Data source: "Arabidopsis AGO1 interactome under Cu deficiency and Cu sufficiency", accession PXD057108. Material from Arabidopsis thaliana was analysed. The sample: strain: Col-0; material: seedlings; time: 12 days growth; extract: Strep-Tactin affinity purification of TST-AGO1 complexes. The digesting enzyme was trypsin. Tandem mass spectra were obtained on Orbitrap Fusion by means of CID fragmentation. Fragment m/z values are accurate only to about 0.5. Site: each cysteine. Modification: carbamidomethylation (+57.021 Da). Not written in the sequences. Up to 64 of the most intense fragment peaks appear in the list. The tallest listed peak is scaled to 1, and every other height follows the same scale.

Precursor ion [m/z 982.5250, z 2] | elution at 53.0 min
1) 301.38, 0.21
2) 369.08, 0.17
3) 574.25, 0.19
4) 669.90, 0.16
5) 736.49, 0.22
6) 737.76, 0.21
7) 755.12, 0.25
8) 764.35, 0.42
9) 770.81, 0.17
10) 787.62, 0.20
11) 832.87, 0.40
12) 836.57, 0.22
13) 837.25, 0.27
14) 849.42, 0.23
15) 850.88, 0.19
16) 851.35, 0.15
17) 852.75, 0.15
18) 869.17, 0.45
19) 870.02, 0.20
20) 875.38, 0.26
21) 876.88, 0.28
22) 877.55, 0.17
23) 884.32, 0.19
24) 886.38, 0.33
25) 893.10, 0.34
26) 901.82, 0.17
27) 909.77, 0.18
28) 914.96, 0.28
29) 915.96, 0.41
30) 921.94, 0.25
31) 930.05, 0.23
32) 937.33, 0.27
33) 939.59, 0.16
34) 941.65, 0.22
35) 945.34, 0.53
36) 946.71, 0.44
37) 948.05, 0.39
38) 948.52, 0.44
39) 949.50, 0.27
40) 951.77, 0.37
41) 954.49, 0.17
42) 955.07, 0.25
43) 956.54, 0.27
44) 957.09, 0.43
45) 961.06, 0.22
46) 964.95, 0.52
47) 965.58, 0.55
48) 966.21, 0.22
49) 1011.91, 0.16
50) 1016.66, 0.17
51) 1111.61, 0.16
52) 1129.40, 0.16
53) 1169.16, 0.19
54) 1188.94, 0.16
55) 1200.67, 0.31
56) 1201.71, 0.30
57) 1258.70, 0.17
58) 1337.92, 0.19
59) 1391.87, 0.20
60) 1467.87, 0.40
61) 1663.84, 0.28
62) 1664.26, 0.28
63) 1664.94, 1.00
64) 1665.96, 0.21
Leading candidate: VVDIAEHALTIEVTGDPGK
Reliability: 90%
Precursor error: +4.7 ppm | Bond coverage: 4 of 18 | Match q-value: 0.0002 | Residues whose order the peaks leave open: V1-H7, A8-L9, T10-V13, T14-D16, P17-K19
Peak labels:
1) 301.38, 0.21 ?
2) 369.08, 0.17 ?
3) 574.25, 0.19 y6
4) 669.90, 0.16 ?
5) 736.49, 0.22 a7
6) 737.76, 0.21 ?
7) 755.12, 0.25 ?
8) 764.35, 0.42 b7
9) 770.81, 0.17 ?
10) 787.62, 0.20 ?
11) 832.87, 0.40 ?
12) 836.57, 0.22 ?
13) 837.25, 0.27 ?
14) 849.42, 0.23 ?
15) 850.88, 0.19 ?
16) 851.35, 0.15 ?
17) 852.75, 0.15 ?
18) 869.17, 0.45 ?
19) 870.02, 0.20 ?
20) 875.38, 0.26 ?
21) 876.88, 0.28 ?
22) 877.55, 0.17 ?
23) 884.32, 0.19 ?
24) 886.38, 0.33 ?
25) 893.10, 0.34 ?
26) 901.82, 0.17 ?
27) 909.77, 0.18 ?
28) 914.96, 0.28 ?
29) 915.96, 0.41 ?
30) 921.94, 0.25 ?
31) 930.05, 0.23 ?
32) 937.33, 0.27 ?
33) 939.59, 0.16 ?
34) 941.65, 0.22 ?
35) 945.34, 0.53 ?
36) 946.71, 0.44 ?
37) 948.05, 0.39 ?
38) 948.52, 0.44 b9
39) 949.50, 0.27 b9 M+1
40) 951.77, 0.37 ?
41) 954.49, 0.17 ?
42) 955.07, 0.25 ?
43) 956.54, 0.27 ?
44) 957.09, 0.43 ?
45) 961.06, 0.22 ?
46) 964.95, 0.52 ?
47) 965.58, 0.55 ?
48) 966.21, 0.22 ?
49) 1011.91, 0.16 ?
50) 1016.66, 0.17 y10
51) 1111.61, 0.16 y11-H2O
52) 1129.40, 0.16 ?
53) 1169.16, 0.19 ?
54) 1188.94, 0.16 ?
55) 1200.67, 0.31 y12
56) 1201.71, 0.30 ?
57) 1258.70, 0.17 ?
58) 1337.92, 0.19 ?
59) 1391.87, 0.20 ?
60) 1467.87, 0.40 ?
61) 1663.84, 0.28 b16
62) 1664.26, 0.28 ?
63) 1664.94, 1.00 ?
64) 1665.96, 0.21 ?